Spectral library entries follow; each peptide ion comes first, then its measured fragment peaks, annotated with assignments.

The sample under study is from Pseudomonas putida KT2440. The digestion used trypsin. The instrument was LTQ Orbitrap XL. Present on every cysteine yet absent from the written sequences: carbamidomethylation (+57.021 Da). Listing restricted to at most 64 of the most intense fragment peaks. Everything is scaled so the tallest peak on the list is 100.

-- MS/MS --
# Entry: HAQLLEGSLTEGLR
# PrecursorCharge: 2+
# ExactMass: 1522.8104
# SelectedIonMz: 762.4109
| m/z | intensidad | asignación |
| --- | --- | --- |
| 110.071 | 65 | immonium H |
| 120.080 | 16 |  |
| 129.102 | 7 |  |
| 166.965 | 6 |  |
| 175.118 | 23 | y1 |
| 181.108 | 15 | a2 |
| 186.087 | 12 |  |
| 187.144 | 92 | int LT-CO |
| 209.103 | 100 | b2 |
| 210.024 | 14 |  |
| 215.138 | 64 | int LT |
| 277.118 | 14 |  |
| 319.151 | 28 | b3-H2O |
| 328.688 | 22 |  |
| 450.244 | 14 | b4 |
| 656.370 | 90 |  |
| 753.407 | 7 | p-H2O++ |
| 785.406 | 14 |  |
| 832.450 | 21 | y8 |
| 932.478 | 55 | b9-NH3 |
| 961.485 | 28 | y9 |
| 1074.566 | 26 | y10 |
| 1187.655 | 26 | y11 |
| 1315.726 | 43 | y12 |
| 1386.757 | 14 | y13 |
Conf.: confident

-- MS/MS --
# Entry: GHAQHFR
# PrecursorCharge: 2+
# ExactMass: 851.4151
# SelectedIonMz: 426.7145
| m/z | intensidad | asignación |
| --- | --- | --- |
| 70.066 | 24 |  |
| 72.082 | 9 |  |
| 84.082 | 10 |  |
| 86.097 | 4 |  |
| 110.072 | 100 | immonium H |
| 112.088 | 9 | immonium R-NH3 |
| 115.087 | 4 |  |
| 129.103 | 28 |  |
| 167.093 | 25 | a2 |
| 175.120 | 39 | y1 |
| 178.062 | 17 |  |
| 182.004 | 25 |  |
| 183.999 | 37 |  |
| 195.088 | 63 | b2 |
| 209.139 | 34 |  |
| 266.125 | 13 | b3 |
| 277.986 | 41 |  |
| 385.222 | 8 |  |
| 398.207 | 9 | y6++ |
| 409.196 | 25 |  |
| 468.266 | 21 |  |
| 520.261 | 4 |  |
| 587.308 | 4 | y4 |
| 603.303 | 4 |  |
| 658.340 | 47 | y5 |
Conf.: fairly confident